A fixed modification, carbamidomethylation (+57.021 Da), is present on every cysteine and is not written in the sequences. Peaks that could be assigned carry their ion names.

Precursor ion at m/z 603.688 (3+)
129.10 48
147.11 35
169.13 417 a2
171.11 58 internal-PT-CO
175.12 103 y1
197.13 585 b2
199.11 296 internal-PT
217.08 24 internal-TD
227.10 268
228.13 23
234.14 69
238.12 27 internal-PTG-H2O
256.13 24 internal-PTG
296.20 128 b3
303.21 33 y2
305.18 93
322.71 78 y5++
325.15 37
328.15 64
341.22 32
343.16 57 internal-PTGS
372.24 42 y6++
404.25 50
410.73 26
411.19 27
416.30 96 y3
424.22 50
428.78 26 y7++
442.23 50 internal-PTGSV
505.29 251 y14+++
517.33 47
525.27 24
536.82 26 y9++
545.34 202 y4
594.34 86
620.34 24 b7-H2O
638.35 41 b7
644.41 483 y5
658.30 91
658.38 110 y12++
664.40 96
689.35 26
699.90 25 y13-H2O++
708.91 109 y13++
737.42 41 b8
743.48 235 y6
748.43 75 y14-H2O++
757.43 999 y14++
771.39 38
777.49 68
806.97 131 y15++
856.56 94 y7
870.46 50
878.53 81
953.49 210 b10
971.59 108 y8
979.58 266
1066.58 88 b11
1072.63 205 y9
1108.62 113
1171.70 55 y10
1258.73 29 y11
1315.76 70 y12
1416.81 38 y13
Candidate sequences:
1. VPVPTGSVTDLVVELKR | 98%
PTMs: none
Monoisotopic mass: 1808.0407 Da
Share of listed intensity explained: 76%
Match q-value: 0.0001
Protein's organism: Streptomyces albidoflavus
Neutral mass: 1808.042 Da
Order not shown by the fragments: V1-P2

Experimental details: The proteins were cleaved with trypsin. Spectra were recorded on Orbitrap Exploris 480 using HCD fragmentation.